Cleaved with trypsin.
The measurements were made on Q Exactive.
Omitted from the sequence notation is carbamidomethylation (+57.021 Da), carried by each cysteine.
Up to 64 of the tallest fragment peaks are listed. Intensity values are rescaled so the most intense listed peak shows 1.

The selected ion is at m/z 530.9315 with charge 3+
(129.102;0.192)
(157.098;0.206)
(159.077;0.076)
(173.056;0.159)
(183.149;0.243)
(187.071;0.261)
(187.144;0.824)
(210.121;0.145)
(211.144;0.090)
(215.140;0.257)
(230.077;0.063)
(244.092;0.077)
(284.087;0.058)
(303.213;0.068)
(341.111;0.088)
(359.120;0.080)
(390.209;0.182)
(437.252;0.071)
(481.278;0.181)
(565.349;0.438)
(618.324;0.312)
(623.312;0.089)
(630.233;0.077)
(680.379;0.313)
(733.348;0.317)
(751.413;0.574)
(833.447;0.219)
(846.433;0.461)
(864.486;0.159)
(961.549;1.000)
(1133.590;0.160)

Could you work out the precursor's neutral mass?
1589.773 Da, obtained as 3 × (m/z − 1.00728).

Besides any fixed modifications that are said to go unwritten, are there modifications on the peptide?
Modifications to report: none.

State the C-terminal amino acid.
Lysine, written K.

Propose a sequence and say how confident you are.
VGDGEGDPLADYVRK (almost certain, 99%)

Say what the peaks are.
303.213 (y2) | 565.349 (y4) | 680.379 (y5) | 751.413 (y6) | 864.486 (y7) | 961.549 (y8) | 481.278 (y8^2) | 1133.590 (y10) | 157.098 (b2) | 630.233 (b7) | 623.312 (y11-NH3^2) | 129.102 (a2) | 159.077 (internal-GE-CO) | 173.056 (internal-GD) | 183.149 (internal-PL-CO) | 187.071 (internal-GE) | 211.144 (internal-PL) | 230.077 (internal-GDG) | 244.092 (internal-GEG) | 359.120 (internal-GDGE)
Apparently also in the isolation window: TLLDIDNTR (2+, m/z 530.79): 215.140 (b2) | 390.209 (y3) | 618.324 (y5) | 733.348 (y6) | 846.433 (y7)